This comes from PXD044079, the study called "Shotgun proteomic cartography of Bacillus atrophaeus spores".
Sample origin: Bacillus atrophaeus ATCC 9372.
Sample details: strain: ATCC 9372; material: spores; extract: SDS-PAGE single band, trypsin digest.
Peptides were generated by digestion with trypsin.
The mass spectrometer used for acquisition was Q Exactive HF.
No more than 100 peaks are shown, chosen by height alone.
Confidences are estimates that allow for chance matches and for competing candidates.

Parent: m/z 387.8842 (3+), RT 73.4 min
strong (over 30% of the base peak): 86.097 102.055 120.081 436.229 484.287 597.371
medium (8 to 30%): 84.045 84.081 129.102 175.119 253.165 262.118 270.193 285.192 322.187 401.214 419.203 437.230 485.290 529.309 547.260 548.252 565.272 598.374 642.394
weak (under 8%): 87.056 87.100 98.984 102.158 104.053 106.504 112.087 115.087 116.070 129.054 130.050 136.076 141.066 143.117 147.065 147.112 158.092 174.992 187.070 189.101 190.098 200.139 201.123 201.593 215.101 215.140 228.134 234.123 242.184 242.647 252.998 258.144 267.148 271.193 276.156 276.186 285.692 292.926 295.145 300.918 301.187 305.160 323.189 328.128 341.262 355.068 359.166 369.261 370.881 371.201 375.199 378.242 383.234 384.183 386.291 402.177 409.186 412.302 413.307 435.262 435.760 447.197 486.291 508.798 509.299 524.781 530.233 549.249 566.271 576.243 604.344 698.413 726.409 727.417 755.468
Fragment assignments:
175.119	y1+ +R
322.187	y2+ +F
436.229	y3+ +N
565.272	y4+ +E
524.781	y8++
270.193	b2+ +LR
369.261	b3+ +V
484.287	b4+ +D
242.647	b4++
597.371	b5+ +L
726.409	b6+ +E
158.092	y1-NH3+
305.160	y2-NH3+
419.203	y3-NH3+
547.260	y4-H2O+
253.165	b2-NH3+
341.262	a3+
215.101	internal VD
234.123	internal NF-CO
262.118	internal NF
371.201	internal RVD
84.045	imm E-H2O
86.097	imm L/I
87.056	imm N
102.055	imm E
112.087	imm R-NH3
120.081	imm F
87.100	imm L/I isotope
271.193	b2+ isotope
323.189	y2+ isotope
437.230	y3+ isotope
485.290	b4+ isotope
486.291	b4+ 2nd isotope
566.271	y4+ isotope
598.374	b5+ isotope
727.417	b6+ isotope
First choice: LRVDLENFR, probability 99%
Precursor mass error: +0.5 ppm
Bond coverage: 8 of 8
Taxon: Bacillus atrophaeus
Order not fixed by the main ion series: none